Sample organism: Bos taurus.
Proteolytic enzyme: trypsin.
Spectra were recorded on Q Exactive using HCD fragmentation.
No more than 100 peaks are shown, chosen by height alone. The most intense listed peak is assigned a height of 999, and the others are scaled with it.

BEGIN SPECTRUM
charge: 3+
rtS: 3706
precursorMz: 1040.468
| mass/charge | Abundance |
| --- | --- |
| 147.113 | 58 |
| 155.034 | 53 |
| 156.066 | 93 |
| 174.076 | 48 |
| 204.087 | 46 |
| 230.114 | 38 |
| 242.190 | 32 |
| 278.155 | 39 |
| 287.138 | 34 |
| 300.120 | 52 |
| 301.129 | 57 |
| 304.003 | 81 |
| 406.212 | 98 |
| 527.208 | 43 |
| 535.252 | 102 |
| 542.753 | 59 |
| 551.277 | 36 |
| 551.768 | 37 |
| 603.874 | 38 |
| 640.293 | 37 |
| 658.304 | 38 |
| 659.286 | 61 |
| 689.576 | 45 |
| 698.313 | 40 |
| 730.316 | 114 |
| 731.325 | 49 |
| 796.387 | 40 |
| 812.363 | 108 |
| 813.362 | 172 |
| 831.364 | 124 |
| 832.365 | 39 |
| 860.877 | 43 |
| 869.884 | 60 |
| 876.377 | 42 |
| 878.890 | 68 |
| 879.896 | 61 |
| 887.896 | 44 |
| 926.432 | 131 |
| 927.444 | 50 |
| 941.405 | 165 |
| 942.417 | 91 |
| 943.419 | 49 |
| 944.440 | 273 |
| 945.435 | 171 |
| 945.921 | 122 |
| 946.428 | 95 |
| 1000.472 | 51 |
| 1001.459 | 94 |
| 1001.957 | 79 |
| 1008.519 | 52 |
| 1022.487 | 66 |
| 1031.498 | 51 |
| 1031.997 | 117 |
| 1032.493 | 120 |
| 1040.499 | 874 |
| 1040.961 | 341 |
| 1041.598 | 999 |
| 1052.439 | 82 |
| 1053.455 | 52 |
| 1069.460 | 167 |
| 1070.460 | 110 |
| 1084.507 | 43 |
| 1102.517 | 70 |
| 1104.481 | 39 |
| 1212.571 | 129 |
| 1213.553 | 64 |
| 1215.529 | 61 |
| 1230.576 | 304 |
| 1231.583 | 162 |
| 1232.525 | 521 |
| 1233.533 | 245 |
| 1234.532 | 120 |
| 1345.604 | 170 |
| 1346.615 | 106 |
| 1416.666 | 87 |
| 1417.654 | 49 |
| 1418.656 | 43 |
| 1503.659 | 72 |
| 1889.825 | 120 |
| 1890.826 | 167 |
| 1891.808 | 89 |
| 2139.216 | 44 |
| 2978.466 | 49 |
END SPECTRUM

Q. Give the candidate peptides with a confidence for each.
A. YHGDSVATLGTQPDSSSAIYQENYEQMK
Chance of being right: 99%

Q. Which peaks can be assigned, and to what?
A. 147.11: y1, 230.11: internal-TQ, 278.16: y2, 300.12: internal-PDS, 301.13: b2, 406.21: y3, 535.25: y4, 542.75: b11-18^2, 551.77: b11^2, 659.29: b6, 698.31: y5, 730.32: b7, 731.33: b7 isotope, 812.36: y6, 813.36: b8-18, 831.36: b8, 832.37: b8 isotope, 878.89: b18-18^2, 887.90: b18^2, 926.43: b9-18, 941.41: y7, 944.44: b9, 1001.46: b10, 1052.44: y8-17, 1069.46: y8, 1070.46: y8 isotope, 1084.51: b11-18, 1102.52: b11, 1212.57: b12-18, 1213.55: b12-17, 1230.58: b12, 1231.58: b12 isotope, 1232.53: y9, 1233.53: y9 isotope, 1234.53: y9 2nd isotope, 1345.60: y10, 1346.62: y10 isotope, 1416.67: y11, 1503.66: y12, 1889.83: y16, 1890.83: y16 isotope

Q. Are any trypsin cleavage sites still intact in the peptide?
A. Missed sites: 0.

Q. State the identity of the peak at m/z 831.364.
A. At m/z 831.364: b8, corresponding to the first 8 residues (YHGDSVAT), charge 1+.

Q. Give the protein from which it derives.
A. Methylcrotonoyl-CoA carboxylase beta chain, mitochondrial (MCCC2, E1BPP6), residues 23 to 50.

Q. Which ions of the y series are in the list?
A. y1, y2, y3, y4, y5, y6, y7, y8, y9, y10, y11, y12 and y16.